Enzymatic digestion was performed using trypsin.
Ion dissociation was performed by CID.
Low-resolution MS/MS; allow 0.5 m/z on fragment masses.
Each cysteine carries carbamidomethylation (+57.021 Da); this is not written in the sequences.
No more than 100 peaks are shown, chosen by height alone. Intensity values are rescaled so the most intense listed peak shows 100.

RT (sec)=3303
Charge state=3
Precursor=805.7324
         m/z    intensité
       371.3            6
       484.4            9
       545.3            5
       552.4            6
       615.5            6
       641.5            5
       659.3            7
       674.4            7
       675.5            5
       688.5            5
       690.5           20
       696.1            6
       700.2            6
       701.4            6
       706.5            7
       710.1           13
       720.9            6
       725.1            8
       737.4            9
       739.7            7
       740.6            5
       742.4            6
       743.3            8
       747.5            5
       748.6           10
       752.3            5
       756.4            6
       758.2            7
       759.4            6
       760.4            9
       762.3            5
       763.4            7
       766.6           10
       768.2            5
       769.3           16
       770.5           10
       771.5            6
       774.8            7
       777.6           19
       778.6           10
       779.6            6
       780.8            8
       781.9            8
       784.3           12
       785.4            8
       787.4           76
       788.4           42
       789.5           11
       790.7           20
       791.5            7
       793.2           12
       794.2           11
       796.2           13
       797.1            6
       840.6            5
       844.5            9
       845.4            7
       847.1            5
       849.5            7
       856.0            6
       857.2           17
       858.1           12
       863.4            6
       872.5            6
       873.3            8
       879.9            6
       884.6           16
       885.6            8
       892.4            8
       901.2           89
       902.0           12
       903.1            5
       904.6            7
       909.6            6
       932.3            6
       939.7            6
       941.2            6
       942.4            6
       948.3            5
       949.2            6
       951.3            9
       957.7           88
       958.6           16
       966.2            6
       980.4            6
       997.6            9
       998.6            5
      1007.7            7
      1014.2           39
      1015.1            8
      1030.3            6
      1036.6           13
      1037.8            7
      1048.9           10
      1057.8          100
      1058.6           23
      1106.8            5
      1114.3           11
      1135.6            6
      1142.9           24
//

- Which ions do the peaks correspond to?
  710.1  b13²⁺
737.4  y7
743.3  y20³⁺
766.6  b14²⁺
777.6  y14²⁺
844.5  b8-H2O
884.6  y8
885.6  y8+i
901.2  y16²⁺
957.7  y17²⁺
997.6  y9
998.6  y9+i
1014.2  y18²⁺
1057.8  y19²⁺
1114.3  y20²⁺
1142.9  y21²⁺

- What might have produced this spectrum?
  MGISLLSCYHGAQIFEAYGLGK 99%

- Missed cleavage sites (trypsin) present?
  No.

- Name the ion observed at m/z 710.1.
  m/z 710.1 corresponds to b13²⁺, i.e. the first 13 residues (MGISLLSCYHGAQ), charge 2+.